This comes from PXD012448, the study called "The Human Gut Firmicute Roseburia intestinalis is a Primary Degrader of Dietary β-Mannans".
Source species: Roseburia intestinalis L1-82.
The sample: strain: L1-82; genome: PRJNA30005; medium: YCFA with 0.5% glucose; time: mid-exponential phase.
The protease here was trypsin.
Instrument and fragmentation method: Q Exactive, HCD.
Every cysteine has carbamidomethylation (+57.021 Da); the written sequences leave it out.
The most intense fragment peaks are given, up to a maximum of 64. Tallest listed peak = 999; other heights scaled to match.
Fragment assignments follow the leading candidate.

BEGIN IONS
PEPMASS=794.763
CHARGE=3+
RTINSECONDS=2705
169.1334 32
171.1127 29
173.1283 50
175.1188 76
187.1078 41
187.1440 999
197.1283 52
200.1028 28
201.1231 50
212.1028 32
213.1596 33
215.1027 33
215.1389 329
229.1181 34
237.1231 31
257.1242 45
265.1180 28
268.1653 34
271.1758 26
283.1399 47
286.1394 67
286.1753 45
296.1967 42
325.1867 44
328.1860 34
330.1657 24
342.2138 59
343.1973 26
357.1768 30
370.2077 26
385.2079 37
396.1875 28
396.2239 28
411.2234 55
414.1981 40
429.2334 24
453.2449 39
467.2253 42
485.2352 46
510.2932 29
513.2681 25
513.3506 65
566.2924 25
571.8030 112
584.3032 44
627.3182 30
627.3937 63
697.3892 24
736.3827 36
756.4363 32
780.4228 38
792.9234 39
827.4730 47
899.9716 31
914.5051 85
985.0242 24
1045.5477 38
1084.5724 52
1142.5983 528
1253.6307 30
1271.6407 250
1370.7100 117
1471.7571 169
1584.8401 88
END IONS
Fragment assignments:
175.1188 → y1
513.3506 → y4
627.3937 → y5
756.4363 → y6
827.4730 → y7
914.5051 → y8
1045.5477 → y9
1142.5983 → y10
571.8030 → y10^2
1271.6407 → y11
1370.7100 → y12
1471.7571 → y13
736.3827 → y13^2
1584.8401 → y14
792.9234 → y14^2
899.9716 → y16^2
985.0242 → y18^2
1084.5724 → y21^2
215.1389 → b2
286.1753 → b3
343.1973 → b4
370.2077 → y6-17^2
1253.6307 → y11-18
627.3182 → y11-18^2
197.1283 → b2-18
268.1653 → b3-18
325.1867 → b4-18
396.2239 → b5-18
453.2449 → b6-18
780.4228 → b9-18
187.1440 → a2
171.1127 → GL internal
173.1283 → TV-28 internal
187.1078 → DV-28 internal
200.1028 → AGA internal
201.1231 → TV internal
212.1028 → NP internal
213.1596 → VL internal
215.1027 → DV internal
229.1181 → LD internal
257.1242 → AGAG internal
286.1394 → GLD internal
328.1860 → LDV internal
330.1657 → TVE internal
357.1768 → AGLD internal
385.2079 → GLDV internal
429.2334 → DVLT internal
Candidate: TIAGAGLDVLTVEPMSAENPLKR
Confidence: 0.99
Competing matches: none close
Modified residues: none | Monoisotopic mass: 2381.2624 Da | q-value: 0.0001 | Protein's organism: Roseburia intestinalis | Measured neutral mass: 2381.267 Da | Residues whose order the peaks leave open: T1-I2, G6-L7, D8-V9, P20-K22